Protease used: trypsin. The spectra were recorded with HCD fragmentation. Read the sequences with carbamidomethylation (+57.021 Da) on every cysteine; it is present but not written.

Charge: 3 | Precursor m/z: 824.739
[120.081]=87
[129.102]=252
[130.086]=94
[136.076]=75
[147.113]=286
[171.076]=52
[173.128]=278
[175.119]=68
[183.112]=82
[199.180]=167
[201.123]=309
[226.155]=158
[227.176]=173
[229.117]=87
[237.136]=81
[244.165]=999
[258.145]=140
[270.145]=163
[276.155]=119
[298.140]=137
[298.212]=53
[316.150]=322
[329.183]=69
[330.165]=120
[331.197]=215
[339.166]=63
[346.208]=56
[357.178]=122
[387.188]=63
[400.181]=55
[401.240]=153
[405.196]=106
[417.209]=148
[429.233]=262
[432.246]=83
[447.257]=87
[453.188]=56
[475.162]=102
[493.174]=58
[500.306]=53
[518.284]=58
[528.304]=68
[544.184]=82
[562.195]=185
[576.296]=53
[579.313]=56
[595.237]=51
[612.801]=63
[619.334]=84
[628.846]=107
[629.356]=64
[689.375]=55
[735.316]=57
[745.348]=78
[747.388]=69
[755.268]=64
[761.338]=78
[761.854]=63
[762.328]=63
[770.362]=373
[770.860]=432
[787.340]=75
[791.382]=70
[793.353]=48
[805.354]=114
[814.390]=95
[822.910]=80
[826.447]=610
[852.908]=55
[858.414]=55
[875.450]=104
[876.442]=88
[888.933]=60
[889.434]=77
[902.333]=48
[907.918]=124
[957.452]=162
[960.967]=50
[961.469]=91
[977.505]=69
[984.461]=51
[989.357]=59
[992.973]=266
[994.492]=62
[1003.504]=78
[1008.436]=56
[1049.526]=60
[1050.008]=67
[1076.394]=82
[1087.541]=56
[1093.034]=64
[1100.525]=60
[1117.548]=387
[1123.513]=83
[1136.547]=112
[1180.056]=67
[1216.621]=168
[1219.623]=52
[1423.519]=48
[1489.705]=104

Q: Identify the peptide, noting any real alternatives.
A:
1. LSSSLAVSTHPDAM(+15.99)NQQLETAQK	99%

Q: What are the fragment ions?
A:
y1-H2O 129.102
y1-NH3 130.086
y1 147.113
a2 173.128
b2-H2O 183.112
b2 201.123
y2-NH3 258.145
b3-H2O 270.145
y3-NH3 329.183
y3 346.208
b4-H2O 357.178
y4 447.257
y5 576.296
y6 689.375
y13++ 745.348
y14-NH3++ 805.354
y16++ 907.918
y17++ 957.452
y18-NH3++ 984.461
y18++ 992.973
y19++ 1049.526
y20++ 1093.034
y21++ 1136.547
y22++ 1180.056
y13 1489.705

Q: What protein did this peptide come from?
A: Dystonin (DST, Q03001), residues 4759 to 4781.

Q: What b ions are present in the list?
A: b2.